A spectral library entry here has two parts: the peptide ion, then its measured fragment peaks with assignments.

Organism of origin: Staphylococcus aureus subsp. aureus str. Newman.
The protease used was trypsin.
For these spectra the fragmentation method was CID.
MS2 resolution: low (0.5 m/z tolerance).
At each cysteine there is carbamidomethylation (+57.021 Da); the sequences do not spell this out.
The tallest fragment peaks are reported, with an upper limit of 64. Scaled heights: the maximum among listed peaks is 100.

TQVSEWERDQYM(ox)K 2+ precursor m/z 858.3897
294.2	1	y(2)
504.3	2	?
521.3	1	?
567.4	1	y(4)-H2O
568.3	1	?
585.4	3	y(4)
662.3	1	?
694.3	1	?
703.2	2	?
711.8	2	?
743.8	2	y(11)(2+)
744.5	1	?
784.2	1	?
792.5	2	?
800.0	1	?
804.6	2	?
817.7	5	?
826.6	100	?
827.6	2	?
831.9	1	?
836.9	3	?
840.8	2	?
849.6	3	precursor-H2O(2+)
985.6	2	?
1016.6	2	?
1107.6	1	?
1131.6	12	b(9)
1132.6	4	b(9) 13C
1171.6	2	y(8)
1172.6	1	y(8) 13C
1259.7	4	b(10)
1260.7	2	b(10) 13C
1323.7	1	?
1387.8	2	?
1388.7	1	?
1422.8	6	b(11)
1423.8	3	b(11) 13C
Reliability: secure, 99%

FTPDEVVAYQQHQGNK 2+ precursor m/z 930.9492
441.3	9	?
446.3	4	y(4)
540.4	5	?
572.3	3	b(5)-H2O
583.3	10	y(5)
611.4	3	?
671.2	7	?
689.4	5	b(6)
694.5	7	y(6)-NH3
701.0	7	y(12)(2+)
711.6	7	?
734.0	4	?
758.6	4	y(13)(2+)
770.4	9	b(7)-H2O
771.7	11	?
772.6	8	?
780.7	45	?
781.4	18	?
788.5	6	b(7)
797.7	3	?
798.6	13	?
807.1	100	y(14)(2+)
821.6	5	?
822.4	5	y(7)-NH3
823.5	3	y(7)-NH3 13C
830.6	6	?
839.5	15	y(7)
840.5	4	y(7) 13C
841.5	8	b(8)-H2O
842.6	4	b(8)-H2O 13C
849.0	4	?
857.7	9	y(15)(2+)
859.6	5	b(8)
862.6	6	?
868.4	3	?
869.5	3	?
878.5	3	?
895.7	3	?
898.7	6	?
900.0	5	?
901.0	3	?
905.2	3	?
908.8	6	?
912.7	13	?
913.7	15	?
922.2	18	precursor-H2O(2+)
985.6	4	y(8)-NH3
1002.5	27	y(8)
1003.6	7	y(8) 13C
1004.7	4	?
1022.7	4	b(9)
1027.7	3	?
1056.7	7	?
1073.6	45	y(9)
1074.6	14	y(9) 13C
1155.7	5	y(10)-NH3
1172.7	29	y(10)
1173.7	9	y(10) 13C
1271.8	10	y(11)
1272.8	3	y(11) 13C
1400.9	4	y(12)
1415.9	4	b(12)
1543.8	4	b(13)
1612.7	3	y(14)
Reliability: secure, 99%

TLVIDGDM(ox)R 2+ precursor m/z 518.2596
187.1	33	a(2)
215.0	39	b(2)
269.1	8	?
314.2	36	b(3)
322.2	5	y(2)
399.2	6	?
409.2	4	b(4)-H2O
411.2	22	y(7)(2+)
426.7	3	?
427.3	14	b(4)
431.4	5	?
445.8	4	?
457.1	3	?
458.3	3	?
468.1	8	?
473.5	7	?
479.8	3	?
481.9	4	?
483.0	4	?
486.1	6	?
487.0	6	?
490.3	4	?
491.5	5	?
493.7	4	?
494.3	19	y(4)
495.5	12	?
496.4	6	?
497.4	6	?
498.3	4	?
500.1	16	?
501.2	6	?
502.5	6	?
503.4	10	?
504.3	5	?
505.3	4	?
506.3	17	?
507.1	4	?
508.1	5	?
509.1	41	precursor-H2O(2+)
509.9	7	?
511.9	4	?
542.4	8	b(5)
586.8	5	?
588.5	5	?
589.5	10	?
591.5	7	?
592.5	3	?
609.3	54	y(5)
623.4	4	?
645.1	6	?
646.0	8	?
647.2	3	?
648.2	8	?
655.6	5	?
661.5	11	?
668.5	10	?
673.9	6	?
702.0	6	?
703.3	4	?
714.4	7	b(7)
722.3	97	y(6)
736.5	5	?
821.4	100	y(7)
849.6	6	?
Reliability: secure, 98%

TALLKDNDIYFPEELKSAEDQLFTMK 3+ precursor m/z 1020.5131
629.5	14	?
767.6	15	y(6)
769.6	16	?
770.6	14	?
824.6	18	?
827.8	13	?
867.6	15	?
882.3	17	y(7) or b(15)(2+)
883.8	54	y(15)(2+)
884.9	25	?
911.8	13	?
912.4	13	?
926.1	31	?
939.1	13	?
953.7	26	?
957.0	39	y(16)(2+)
957.8	18	?
963.5	32	y(24)(3+)
984.8	18	b(9)
985.8	16	?
988.5	13	?
989.4	16	?
990.2	18	?
1000.8	21	?
1006.0	21	?
1008.9	16	?
1009.7	26	?
1039.1	13	?
1082.7	18	y(9)
1083.7	14	y(9) 13C
1096.0	19	?
1098.7	13	?
1112.6	13	?
1147.1	20	b(20)(2+)
1147.7	33	b(10)
1148.7	16	b(10) 13C
1150.6	13	?
1169.7	49	y(10)
1170.7	26	y(10) 13C
1171.8	26	?
1210.1	26	?
1210.8	22	?
1232.8	15	?
1258.8	13	?
1267.1	25	y(21)(2+)
1268.0	100	b(22)(2+)
1268.9	15	?
1294.6	41	b(11)
1295.8	39	b(11) 13C
1298.8	19	?
1309.9	19	?
1327.7	29	?
1328.7	16	?
1331.5	44	y(22)(2+)
1332.2	24	b(23)-H2O(2+)
1332.9	13	?
1338.4	15	?
1346.6	13	?
1384.7	13	?
1388.6	36	?
1481.8	14	?
1650.0	13	b(14)
1752.1	13	?
1767.1	19	?
Reliability: secure, 99%

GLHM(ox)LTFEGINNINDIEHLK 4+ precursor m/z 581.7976
187.2	7	?
215.0	5	?
244.1	6	?
321.3	7	?
328.3	5	?
377.3	4	?
385.5	5	?
394.8	8	?
399.7	8	?
408.8	9	b(7)(2+)
441.5	6	?
450.4	7	?
455.1	5	?
459.3	9	?
464.3	15	?
473.1	17	b(8)(2+)
491.1	6	?
492.0	8	?
510.1	6	?
516.0	6	?
524.4	6	?
546.9	5	?
552.7	28	y(14)(3+)
553.5	5	?
563.2	5	?
564.3	7	?
565.3	8	?
568.3	5	b(5)
570.1	9	?
571.0	4	?
572.8	17	?
605.4	29	y(10)(2+)
606.5	9	?
634.6	24	?
635.4	5	?
658.5	5	?
662.0	10	y(11)(2+)
663.5	12	b(12)-H2O(2+)
669.3	13	b(6)
672.6	6	b(12)(2+)
680.1	5	?
682.1	6	?
690.5	100	y(12)(2+)
691.4	6	?
703.7	5	?
704.5	7	?
708.2	29	?
708.9	14	?
711.2	5	?
717.5	4	?
736.0	7	?
737.1	5	?
745.9	8	y(13)-H2O(2+)
750.3	11	?
751.0	6	?
754.8	30	y(13)(2+)
755.5	30	?
764.8	58	?
765.5	22	?
787.5	5	?
810.7	5	?
816.2	9	?
828.7	37	y(14)(2+)
868.5	12	y(7)
Reliability: secure, 99%